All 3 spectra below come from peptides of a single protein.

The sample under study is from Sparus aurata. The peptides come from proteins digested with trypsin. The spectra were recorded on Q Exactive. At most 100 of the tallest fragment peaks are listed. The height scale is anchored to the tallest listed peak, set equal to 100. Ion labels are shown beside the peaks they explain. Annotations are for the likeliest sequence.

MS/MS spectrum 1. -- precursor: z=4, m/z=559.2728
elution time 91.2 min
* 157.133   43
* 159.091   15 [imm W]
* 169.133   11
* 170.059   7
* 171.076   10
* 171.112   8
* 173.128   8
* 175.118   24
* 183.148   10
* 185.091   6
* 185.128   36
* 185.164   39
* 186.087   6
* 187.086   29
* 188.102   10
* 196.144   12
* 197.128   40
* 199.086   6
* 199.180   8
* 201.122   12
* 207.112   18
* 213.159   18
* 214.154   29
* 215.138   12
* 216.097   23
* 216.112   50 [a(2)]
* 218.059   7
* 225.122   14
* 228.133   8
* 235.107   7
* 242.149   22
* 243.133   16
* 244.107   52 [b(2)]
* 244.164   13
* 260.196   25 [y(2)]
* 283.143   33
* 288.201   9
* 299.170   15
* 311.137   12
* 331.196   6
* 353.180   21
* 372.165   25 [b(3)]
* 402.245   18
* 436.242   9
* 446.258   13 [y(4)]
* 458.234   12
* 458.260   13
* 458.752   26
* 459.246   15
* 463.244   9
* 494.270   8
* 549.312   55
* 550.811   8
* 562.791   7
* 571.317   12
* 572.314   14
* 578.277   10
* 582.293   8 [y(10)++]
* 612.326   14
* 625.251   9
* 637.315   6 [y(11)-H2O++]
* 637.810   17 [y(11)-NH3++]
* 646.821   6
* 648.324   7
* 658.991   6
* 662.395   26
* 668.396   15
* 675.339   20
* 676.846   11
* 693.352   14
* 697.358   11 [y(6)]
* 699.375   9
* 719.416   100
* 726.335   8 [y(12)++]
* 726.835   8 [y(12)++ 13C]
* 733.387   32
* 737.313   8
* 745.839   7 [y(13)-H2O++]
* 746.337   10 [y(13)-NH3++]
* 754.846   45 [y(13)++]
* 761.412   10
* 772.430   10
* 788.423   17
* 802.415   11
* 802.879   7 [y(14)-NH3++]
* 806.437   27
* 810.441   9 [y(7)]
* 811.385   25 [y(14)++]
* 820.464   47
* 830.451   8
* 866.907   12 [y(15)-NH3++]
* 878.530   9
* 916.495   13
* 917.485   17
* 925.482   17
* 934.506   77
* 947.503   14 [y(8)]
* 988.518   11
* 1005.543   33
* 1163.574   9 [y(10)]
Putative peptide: GWQIQIGC[Carbamidomethyl]QTDHLNHGELK
Confidence: 0.99
Likely co-fragmented peptide: LANTGLFNLR (2+), giving y(1) 175.118, b(2) 185.128, y(2) 288.201, b(3) 299.170, y(3) 402.245, y(4) 549.312, y(5) 662.395, y(6) 719.416, y(7) 820.464, y(8) 934.506, y(9) 1005.543

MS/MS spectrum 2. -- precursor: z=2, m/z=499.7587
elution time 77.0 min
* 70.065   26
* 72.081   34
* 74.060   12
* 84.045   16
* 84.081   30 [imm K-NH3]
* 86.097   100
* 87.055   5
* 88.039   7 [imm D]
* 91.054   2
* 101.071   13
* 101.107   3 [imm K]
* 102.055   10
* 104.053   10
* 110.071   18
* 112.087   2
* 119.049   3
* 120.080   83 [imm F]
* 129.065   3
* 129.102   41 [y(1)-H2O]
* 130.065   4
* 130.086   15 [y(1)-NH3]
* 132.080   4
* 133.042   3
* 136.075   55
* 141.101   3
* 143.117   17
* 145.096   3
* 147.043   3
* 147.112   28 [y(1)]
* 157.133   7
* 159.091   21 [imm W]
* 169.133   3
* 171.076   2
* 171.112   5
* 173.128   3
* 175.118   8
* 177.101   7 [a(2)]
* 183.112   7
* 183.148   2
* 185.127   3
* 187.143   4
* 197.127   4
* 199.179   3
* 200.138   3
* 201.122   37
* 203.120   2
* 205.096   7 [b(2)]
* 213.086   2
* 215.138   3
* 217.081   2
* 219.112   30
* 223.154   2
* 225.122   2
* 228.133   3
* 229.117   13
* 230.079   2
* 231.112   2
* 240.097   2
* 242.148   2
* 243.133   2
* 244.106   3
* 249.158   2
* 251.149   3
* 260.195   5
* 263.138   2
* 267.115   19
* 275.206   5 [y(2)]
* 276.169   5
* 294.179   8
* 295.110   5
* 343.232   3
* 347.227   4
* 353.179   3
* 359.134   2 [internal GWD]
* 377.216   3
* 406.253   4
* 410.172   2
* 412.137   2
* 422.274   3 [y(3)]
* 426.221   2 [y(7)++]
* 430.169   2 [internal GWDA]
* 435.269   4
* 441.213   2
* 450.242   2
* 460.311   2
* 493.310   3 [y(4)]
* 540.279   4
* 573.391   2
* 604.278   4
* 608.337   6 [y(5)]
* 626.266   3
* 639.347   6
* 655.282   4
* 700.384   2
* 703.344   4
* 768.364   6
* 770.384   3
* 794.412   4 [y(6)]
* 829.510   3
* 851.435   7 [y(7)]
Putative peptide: FGWDAFKK
Confidence: 0.99
Likely co-fragmented peptide: AVQQLLSLK (2+), giving b(2) 171.112, y(2) 260.195, y(3) 347.227, y(4) 460.311, y(5) 573.391, y(7) 829.510

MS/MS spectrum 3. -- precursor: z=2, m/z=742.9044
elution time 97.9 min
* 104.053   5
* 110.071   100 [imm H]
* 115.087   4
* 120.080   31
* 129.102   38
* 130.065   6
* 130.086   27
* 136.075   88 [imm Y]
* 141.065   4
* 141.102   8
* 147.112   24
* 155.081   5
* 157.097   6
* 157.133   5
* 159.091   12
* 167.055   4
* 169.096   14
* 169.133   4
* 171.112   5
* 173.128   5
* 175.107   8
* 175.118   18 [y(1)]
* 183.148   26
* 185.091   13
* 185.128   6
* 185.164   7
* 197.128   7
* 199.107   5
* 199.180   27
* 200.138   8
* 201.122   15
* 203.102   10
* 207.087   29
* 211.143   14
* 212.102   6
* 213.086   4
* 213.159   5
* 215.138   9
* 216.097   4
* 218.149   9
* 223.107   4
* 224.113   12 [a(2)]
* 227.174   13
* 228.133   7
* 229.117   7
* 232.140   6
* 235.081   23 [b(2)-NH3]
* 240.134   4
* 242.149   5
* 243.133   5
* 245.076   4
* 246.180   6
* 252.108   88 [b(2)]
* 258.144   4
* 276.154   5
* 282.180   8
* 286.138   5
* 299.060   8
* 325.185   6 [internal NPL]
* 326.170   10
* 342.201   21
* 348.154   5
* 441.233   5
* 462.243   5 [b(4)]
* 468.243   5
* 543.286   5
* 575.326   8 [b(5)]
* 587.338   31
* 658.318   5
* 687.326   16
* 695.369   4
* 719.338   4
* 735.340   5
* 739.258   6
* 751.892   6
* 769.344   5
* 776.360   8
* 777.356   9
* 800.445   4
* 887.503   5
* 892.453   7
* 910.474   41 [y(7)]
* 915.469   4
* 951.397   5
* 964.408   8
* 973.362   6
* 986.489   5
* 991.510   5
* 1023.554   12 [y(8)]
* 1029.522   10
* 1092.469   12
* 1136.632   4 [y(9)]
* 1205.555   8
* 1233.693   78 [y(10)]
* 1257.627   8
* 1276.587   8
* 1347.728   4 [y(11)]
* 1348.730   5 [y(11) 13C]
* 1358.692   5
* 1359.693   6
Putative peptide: HNPLLPVVYNYR
Confidence: 0.99

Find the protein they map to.
Si:ch211-210b2.2 (LOC115569421, A0A671THX7).

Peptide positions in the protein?
HNPLLPVVYNYR (526-537), GWQIQIGCQTDHLNHGELK (575-593), FGWDAFKK (843-850).

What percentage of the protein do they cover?
Sequence coverage: 39/918 residues, 4%.